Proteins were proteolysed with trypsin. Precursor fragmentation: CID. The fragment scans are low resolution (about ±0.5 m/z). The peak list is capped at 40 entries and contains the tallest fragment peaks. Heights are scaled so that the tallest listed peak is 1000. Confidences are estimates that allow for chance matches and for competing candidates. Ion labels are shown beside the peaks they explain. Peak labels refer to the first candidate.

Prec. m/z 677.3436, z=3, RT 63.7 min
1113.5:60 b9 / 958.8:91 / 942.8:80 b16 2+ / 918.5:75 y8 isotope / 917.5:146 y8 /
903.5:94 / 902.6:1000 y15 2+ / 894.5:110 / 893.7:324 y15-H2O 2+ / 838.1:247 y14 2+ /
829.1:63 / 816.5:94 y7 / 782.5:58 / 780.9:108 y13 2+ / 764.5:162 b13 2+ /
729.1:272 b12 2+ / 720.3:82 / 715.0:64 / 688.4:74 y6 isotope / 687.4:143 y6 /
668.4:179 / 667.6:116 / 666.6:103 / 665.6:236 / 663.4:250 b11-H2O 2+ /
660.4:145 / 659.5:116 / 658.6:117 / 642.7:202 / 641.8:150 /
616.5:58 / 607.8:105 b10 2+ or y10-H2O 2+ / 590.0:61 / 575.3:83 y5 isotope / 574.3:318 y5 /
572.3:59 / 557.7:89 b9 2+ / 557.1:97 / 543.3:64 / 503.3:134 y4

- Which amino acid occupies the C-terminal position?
  K, lysine.

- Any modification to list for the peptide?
  No modifications to list.

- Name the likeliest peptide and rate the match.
  LLENGDRWETEIAENLK - 0.99

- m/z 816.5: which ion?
  Peak at m/z 816.5, assigned y7: the last 7 residues (EIAENLK), charge 1+.